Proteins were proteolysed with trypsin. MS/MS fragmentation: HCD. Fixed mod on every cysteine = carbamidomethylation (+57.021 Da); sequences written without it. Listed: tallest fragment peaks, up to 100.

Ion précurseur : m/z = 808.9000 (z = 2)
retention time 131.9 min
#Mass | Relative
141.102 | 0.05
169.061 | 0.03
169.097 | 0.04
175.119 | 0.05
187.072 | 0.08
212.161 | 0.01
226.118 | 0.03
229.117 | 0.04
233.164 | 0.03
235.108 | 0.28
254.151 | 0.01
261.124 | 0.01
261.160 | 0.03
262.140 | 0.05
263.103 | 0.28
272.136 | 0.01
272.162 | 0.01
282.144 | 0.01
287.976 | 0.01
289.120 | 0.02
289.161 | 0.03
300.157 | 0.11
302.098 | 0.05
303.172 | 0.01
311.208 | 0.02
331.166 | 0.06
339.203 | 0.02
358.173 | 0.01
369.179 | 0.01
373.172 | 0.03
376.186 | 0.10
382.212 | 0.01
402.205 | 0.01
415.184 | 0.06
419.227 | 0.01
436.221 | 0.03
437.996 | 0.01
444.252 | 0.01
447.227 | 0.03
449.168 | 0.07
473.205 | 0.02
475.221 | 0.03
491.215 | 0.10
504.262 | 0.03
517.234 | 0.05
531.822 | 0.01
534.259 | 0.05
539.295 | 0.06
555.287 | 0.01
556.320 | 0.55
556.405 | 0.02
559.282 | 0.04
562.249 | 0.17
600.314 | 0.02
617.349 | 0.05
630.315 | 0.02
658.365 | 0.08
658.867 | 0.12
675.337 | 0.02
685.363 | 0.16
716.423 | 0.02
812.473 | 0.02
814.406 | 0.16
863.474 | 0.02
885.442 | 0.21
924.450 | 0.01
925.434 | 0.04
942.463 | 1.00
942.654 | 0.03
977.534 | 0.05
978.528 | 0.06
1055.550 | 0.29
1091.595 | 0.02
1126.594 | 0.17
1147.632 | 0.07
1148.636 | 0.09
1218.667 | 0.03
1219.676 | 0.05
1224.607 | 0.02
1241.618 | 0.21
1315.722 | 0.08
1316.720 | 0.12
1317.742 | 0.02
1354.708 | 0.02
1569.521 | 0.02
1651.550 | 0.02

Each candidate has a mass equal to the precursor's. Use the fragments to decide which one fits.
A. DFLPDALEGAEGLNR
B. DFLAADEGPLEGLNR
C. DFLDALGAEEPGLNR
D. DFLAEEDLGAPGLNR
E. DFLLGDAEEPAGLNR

DFLDALGAEEPGLNR, choice C. Ion matches (b and y): 6 for A, 7 for B, 16 for C, 8 for D and 7 for E.

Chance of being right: 99%
Fragment assignments:
175.119	y1
229.117	LD internal
233.164	FL-28 internal
235.108	a2
261.160	FL internal
263.103	b2
272.136	y2-17
289.161	y2
358.173	b3-18
376.186	b3
447.227	FLDA internal
473.205	b4-18
491.215	b4
534.259	a5
539.295	y5-17
555.287	y11-17^2+
556.320	y5
562.249	b5
675.337	b6
685.363	y6
814.406	y7
885.442	y8
924.450	y9-18
925.434	y9-17
942.463	y9
1055.550	y10
1126.594	y11
1241.618	y12
1354.708	y13
Probable co-eluting peptide: EGIPAGLNFVLLEDK, 2+, precursor 807.94. Ions: b2 187.072, y2 262.140, b3 300.157, y5 617.349, y6 716.423, y8 977.534, y10 1147.632, y11 1218.667, y12 1315.722